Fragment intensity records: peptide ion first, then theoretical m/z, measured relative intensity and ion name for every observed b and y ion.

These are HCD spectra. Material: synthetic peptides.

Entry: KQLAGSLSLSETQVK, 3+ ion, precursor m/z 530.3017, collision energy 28
- 147.1128 (rel. int. 0.06) = y1
- 246.1812 (rel. int. 0.04) = y2
- 293.1714 (rel. int. 0.02) = b6++
- 346.1847 (rel. int. 0.05) = y6++
- 349.7134 (rel. int. 0.01) = b7++
- 370.2449 (rel. int. 0.03) = b3
- 374.2398 (rel. int. 0.03) = y3
- 393.2294 (rel. int. 0.10) = b8++
- 402.7267 (rel. int. 0.05) = y7++
- 441.2820 (rel. int. 0.03) = b4
- 446.2427 (rel. int. 0.01) = y8++
- 475.2875 (rel. int. 0.19) = y4
- 493.2875 (rel. int. 0.03) = b10++
- 498.3035 (rel. int. 0.03) = b5
- 585.3355 (rel. int. 0.26) = b6
- 604.3301 (rel. int. 0.22) = y5
- 672.3619 (rel. int. 0.02) = b13++
- 691.3621 (rel. int. 1.00) = y6
- 698.4196 (rel. int. 0.24) = b7
- 721.8961 (rel. int. 0.02) = b14++
- 785.4516 (rel. int. 0.28) = b8
- 804.4462 (rel. int. 0.21) = y7
- 891.4782 (rel. int. 0.20) = y8
- 898.5356 (rel. int. 0.05) = b9

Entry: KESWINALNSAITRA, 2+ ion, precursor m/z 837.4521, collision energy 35
- 246.1561 (rel. int. 0.04) = y2
- 258.1448 (rel. int. 0.18) = b2
- 345.1768 (rel. int. 0.12) = b3
- 347.2037 (rel. int. 0.11) = y3
- 460.2878 (rel. int. 0.09) = y4
- 531.2562 (rel. int. 0.10) = b4
- 572.2933 (rel. int. 0.05) = b10++
- 618.3569 (rel. int. 0.16) = y6
- 644.3402 (rel. int. 0.14) = b5
- 732.3999 (rel. int. 0.40) = y7
- 758.3832 (rel. int. 0.05) = b6
- 792.9283 (rel. int. 0.03) = b14++
- 829.4203 (rel. int. 0.10) = b7
- 845.4839 (rel. int. 0.38) = y8
- 916.5211 (rel. int. 0.40) = y9
- 942.5043 (rel. int. 0.05) = b8
- 1030.5640 (rel. int. 1.00) = y10
- 1056.5472 (rel. int. 0.02) = b9
- 1143.6481 (rel. int. 0.49) = y11
- 1329.7274 (rel. int. 0.11) = y12
- 1416.7594 (rel. int. 0.23) = y13
- 1545.8020 (rel. int. 0.05) = y14

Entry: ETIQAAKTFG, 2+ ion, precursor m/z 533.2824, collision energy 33
- 223.1077 (rel. int. 0.42) = y2
- 231.0975 (rel. int. 0.67) = b2
- 324.1554 (rel. int. 0.18) = y3
- 344.1816 (rel. int. 0.08) = b3
- 361.6952 (rel. int. 0.07) = y7++
- 418.2372 (rel. int. 0.05) = y8++
- 452.2504 (rel. int. 0.71) = y4
- 468.7611 (rel. int. 0.07) = y9++
- 472.2402 (rel. int. 0.04) = b4
- 523.2875 (rel. int. 0.65) = y5
- 543.2773 (rel. int. 0.05) = b5
- 594.3246 (rel. int. 1.00) = y6
- 614.3144 (rel. int. 0.02) = b6
- 722.3832 (rel. int. 0.40) = y7
- 742.4094 (rel. int. 0.05) = b7
- 835.4672 (rel. int. 0.12) = y8
- 843.4570 (rel. int. 0.13) = b8
- 936.5149 (rel. int. 0.02) = y9

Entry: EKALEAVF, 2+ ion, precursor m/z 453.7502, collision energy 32
- 166.0863 (rel. int. 1.00) = y1
- 258.1448 (rel. int. 0.06) = b2
- 265.1547 (rel. int. 0.06) = y2
- 329.1819 (rel. int. 0.09) = b3
- 442.2660 (rel. int. 0.02) = b4
- 571.3086 (rel. int. 0.04) = b5
- 642.3457 (rel. int. 0.15) = b6
- 741.4141 (rel. int. 0.09) = b7

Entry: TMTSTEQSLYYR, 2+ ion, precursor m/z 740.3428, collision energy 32
- 175.1190 (rel. int. 0.30) = y1
- 233.0954 (rel. int. 0.63) = b2
- 334.1431 (rel. int. 0.15) = b3
- 338.1823 (rel. int. 0.25) = y2
- 501.2456 (rel. int. 0.48) = y3
- 614.3297 (rel. int. 0.22) = y4
- 701.3617 (rel. int. 0.54) = y5
- 829.4203 (rel. int. 0.53) = y6
- 958.4629 (rel. int. 0.41) = y7
- 1059.5105 (rel. int. 0.47) = y8
- 1146.5426 (rel. int. 0.64) = y9
- 1247.5902 (rel. int. 1.00) = y10

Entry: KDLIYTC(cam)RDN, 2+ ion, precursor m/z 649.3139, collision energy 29
- 244.1292 (rel. int. 0.31) = b2
- 357.2133 (rel. int. 0.31) = b3
- 470.2973 (rel. int. 0.27) = b4
- 564.2195 (rel. int. 0.12) = y4
- 583.2872 (rel. int. 0.15) = b9++
- 633.3607 (rel. int. 0.12) = b5
- 665.2672 (rel. int. 0.38) = y5
- 828.3305 (rel. int. 1.00) = y6
- 941.4146 (rel. int. 0.35) = y7
- 1054.4987 (rel. int. 0.27) = y8
- 1169.5255 (rel. int. 0.31) = y9

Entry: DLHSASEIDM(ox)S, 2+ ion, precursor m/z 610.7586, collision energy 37
- 106.0499 (rel. int. 0.05) = y1
- 229.1183 (rel. int. 0.22) = b2
- 253.0853 (rel. int. 0.30) = y2
- 366.1772 (rel. int. 1.00) = b3
- 368.1122 (rel. int. 0.09) = y3
- 370.6641 (rel. int. 0.03) = b7++
- 453.2092 (rel. int. 0.47) = b4
- 524.2463 (rel. int. 0.39) = b5
- 611.2784 (rel. int. 0.32) = b6
- 740.3210 (rel. int. 0.94) = b7
- 853.4050 (rel. int. 0.17) = b8
- 968.4319 (rel. int. 0.35) = b9
- 992.3989 (rel. int. 0.04) = y9

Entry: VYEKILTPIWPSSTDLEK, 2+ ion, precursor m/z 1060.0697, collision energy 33
- 147.1128 (rel. int. 0.03) = y1
- 263.1390 (rel. int. 0.31) = b2
- 276.1554 (rel. int. 0.03) = y2
- 389.2395 (rel. int. 0.07) = y3
- 392.1816 (rel. int. 0.27) = b3
- 504.2664 (rel. int. 0.06) = y4
- 520.2766 (rel. int. 0.24) = b4
- 633.3607 (rel. int. 0.58) = b5
- 692.3461 (rel. int. 0.11) = y6
- 746.4447 (rel. int. 0.22) = b6
- 779.3781 (rel. int. 0.07) = y7
- 847.4924 (rel. int. 0.22) = b7
- 876.4309 (rel. int. 1.00) = y8
- 1062.5103 (rel. int. 0.36) = y9
- 1175.5942 (rel. int. 0.07) = y10
- 1243.7085 (rel. int. 0.04) = b10
- 1272.6471 (rel. int. 0.87) = y11
- 1373.6947 (rel. int. 0.24) = y12
- 1486.7788 (rel. int. 0.18) = y13
- 1599.8628 (rel. int. 0.02) = y14

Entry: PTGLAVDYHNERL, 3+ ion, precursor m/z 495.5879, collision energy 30
- 132.1019 (rel. int. 0.02) = y1
- 199.1077 (rel. int. 0.37) = b2
- 256.1292 (rel. int. 0.16) = b3
- 288.2030 (rel. int. 0.10) = y2
- 334.6774 (rel. int. 0.47) = y5++
- 369.2133 (rel. int. 0.13) = b4
- 416.2090 (rel. int. 0.81) = y6++
- 417.2456 (rel. int. 0.10) = y3
- 440.2504 (rel. int. 0.17) = b5
- 473.7225 (rel. int. 0.24) = y7++
- 477.7376 (rel. int. 0.04) = b9++
- 523.2567 (rel. int. 0.42) = y8++
- 531.2885 (rel. int. 0.67) = y4
- 539.3188 (rel. int. 0.07) = b6
- 558.7753 (rel. int. 0.76) = y9++
- 615.3173 (rel. int. 0.24) = y10++
- 643.8280 (rel. int. 1.00) = y11++
- 654.3457 (rel. int. 0.21) = b7
- 668.3475 (rel. int. 0.54) = y5
- 677.3309 (rel. int. 0.03) = b12++
- 694.3519 (rel. int. 0.97) = y12++
- 817.4091 (rel. int. 0.02) = b8
- 831.4108 (rel. int. 0.39) = y6
- 946.4377 (rel. int. 0.72) = y7
- 1045.5061 (rel. int. 0.28) = y8
- 1116.5432 (rel. int. 0.23) = y9

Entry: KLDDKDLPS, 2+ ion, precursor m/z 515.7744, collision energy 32
- 203.1026 (rel. int. 1.00) = y2
- 242.1863 (rel. int. 0.03) = b2
- 316.1867 (rel. int. 0.04) = y3
- 357.2133 (rel. int. 0.08) = b3
- 358.1847 (rel. int. 0.02) = b6++
- 414.7267 (rel. int. 0.03) = b7++
- 463.2531 (rel. int. 0.08) = b8++
- 472.2402 (rel. int. 0.13) = b4
- 600.3351 (rel. int. 0.09) = b5
- 674.3356 (rel. int. 0.03) = y6
- 715.3621 (rel. int. 0.09) = b6
- 789.3625 (rel. int. 0.10) = y7
- 828.4462 (rel. int. 0.30) = b7
- 902.4465 (rel. int. 0.07) = y8

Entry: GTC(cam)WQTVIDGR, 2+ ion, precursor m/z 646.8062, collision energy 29
- 159.0764 (rel. int. 0.05) = b2
- 175.1190 (rel. int. 0.12) = y1
- 232.1404 (rel. int. 0.46) = y2
- 319.1071 (rel. int. 0.41) = b3
- 347.1674 (rel. int. 0.31) = y3
- 460.2514 (rel. int. 0.50) = y4
- 487.7563 (rel. int. 0.02) = y8++
- 505.1864 (rel. int. 0.03) = b4
- 559.3198 (rel. int. 0.31) = y5
- 567.7717 (rel. int. 0.21) = y9++
- 660.3675 (rel. int. 1.00) = y6
- 788.4261 (rel. int. 0.92) = y7
- 974.5054 (rel. int. 0.74) = y8
- 1134.5360 (rel. int. 0.16) = y9